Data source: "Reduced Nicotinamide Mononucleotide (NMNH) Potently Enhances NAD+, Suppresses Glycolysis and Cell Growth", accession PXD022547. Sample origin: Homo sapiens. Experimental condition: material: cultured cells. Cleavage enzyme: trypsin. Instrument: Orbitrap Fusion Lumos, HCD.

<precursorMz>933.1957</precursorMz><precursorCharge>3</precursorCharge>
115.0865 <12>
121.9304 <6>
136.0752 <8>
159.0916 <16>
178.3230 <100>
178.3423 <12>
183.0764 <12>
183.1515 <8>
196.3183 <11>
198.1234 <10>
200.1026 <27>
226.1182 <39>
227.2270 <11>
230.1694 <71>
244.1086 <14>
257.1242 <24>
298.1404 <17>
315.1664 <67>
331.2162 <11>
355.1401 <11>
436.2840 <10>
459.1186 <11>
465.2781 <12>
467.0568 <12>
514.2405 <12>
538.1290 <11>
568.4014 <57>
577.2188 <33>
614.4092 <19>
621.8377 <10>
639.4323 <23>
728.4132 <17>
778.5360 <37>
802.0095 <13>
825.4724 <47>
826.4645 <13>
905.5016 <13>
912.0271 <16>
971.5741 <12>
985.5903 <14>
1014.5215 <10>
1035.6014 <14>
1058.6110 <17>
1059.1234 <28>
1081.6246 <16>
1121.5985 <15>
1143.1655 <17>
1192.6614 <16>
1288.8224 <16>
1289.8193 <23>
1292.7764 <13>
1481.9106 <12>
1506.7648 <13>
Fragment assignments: 159.0916 [immonium W], 183.0764 [b2-NH3+], 200.1026 [b2+], 230.1694 [whole tag], 257.1242 [b3+], 298.1404 [y3-NH3+], 315.1664 [y3+], 514.2405 [b5+], 1058.6110 [b16++], 1081.6246 [b8+]
Peptide call: AQGWAPLK[+229.1629]PLPPSAK[+229.1629]DPAQAPQA - 0.85
Intensity explained: 26% | Cleavages seen: 6 of 22 | From protein: Copine-1 (CPNE1, Q99829) | Protein positions: 515-537 | Observed mass: 2796.565 Da | Stretches of unproven order: A1-Q2, W4-A5, P6-K8, P9-D16, P17-A20, P21-A23